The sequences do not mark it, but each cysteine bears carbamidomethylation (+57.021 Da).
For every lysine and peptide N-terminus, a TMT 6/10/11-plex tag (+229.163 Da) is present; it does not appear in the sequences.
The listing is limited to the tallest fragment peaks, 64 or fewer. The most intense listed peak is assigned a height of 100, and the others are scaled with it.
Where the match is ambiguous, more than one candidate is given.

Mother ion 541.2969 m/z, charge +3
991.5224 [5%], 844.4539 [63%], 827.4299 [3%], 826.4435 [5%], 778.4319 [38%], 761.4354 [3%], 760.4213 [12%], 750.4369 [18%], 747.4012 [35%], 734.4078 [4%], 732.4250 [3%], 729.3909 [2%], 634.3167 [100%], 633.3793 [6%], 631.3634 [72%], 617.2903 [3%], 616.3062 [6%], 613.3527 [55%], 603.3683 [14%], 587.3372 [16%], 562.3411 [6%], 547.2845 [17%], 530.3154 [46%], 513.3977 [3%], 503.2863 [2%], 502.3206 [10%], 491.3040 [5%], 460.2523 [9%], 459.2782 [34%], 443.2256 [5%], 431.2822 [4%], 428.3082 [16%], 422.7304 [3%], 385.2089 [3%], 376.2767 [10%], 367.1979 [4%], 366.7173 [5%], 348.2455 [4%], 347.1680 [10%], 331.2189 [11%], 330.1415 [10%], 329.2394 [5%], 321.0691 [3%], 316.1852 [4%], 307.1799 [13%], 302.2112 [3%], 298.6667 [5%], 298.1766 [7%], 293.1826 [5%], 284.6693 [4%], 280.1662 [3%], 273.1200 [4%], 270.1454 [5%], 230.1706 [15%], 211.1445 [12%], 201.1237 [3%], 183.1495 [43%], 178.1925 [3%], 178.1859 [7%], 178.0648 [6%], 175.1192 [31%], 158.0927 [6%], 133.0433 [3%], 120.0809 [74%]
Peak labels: 120.0809: imm(F), 158.0927: y1-NH3, 175.1192: y1, 183.1495: PI-CO internal, 201.1237: IS internal, 211.1445: PI internal, 230.1706: cleaved tag, 273.1200: y2-NH3, 280.1662: PIS-H2O internal, 298.1766: PIS internal, 330.1415: y3-NH3, 331.2189: b1, 347.1680: y3, 385.2089: PISS internal, 422.7304: y8++, 431.2822: a2, 443.2256: y4-NH3, 459.2782: b2, 460.2523: y4, 502.3206: a3, 530.3154: b3, 547.2845: y5, 603.3683: a4, 613.3527: b4-H2O, 616.3062: y6-H2O, 617.2903: y6-NH3, 631.3634: b4, 634.3167: y6, 729.3909: y7-H2O, 747.4012: y7, 750.4369: a5, 760.4213: b5-H2O, 778.4319: b5, 826.4435: y8-H2O, 827.4299: y8-NH3, 844.4539: y8, 991.5224: y9
Possible identities: {"TQATFPISSLGDR": "firm"}
PTMs: only the fixed ones
Formula: C68[13C]4H117N18[15N]O23
Matched intensity: 84%
Protein match: Protein 4.2 (EPB42, P16452)
Protein positions: 75-87
Neutral mass: 1620.869 Da
Order taken from the database: G11-D12

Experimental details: Sampled organism(s): Homo sapiens. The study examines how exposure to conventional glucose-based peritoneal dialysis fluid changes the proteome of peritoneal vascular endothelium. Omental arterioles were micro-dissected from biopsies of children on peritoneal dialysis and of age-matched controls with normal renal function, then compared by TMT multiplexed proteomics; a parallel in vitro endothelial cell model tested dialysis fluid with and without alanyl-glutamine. Protease used: trypsin. The instrument was Q Exactive, and the fragmentation method was HCD.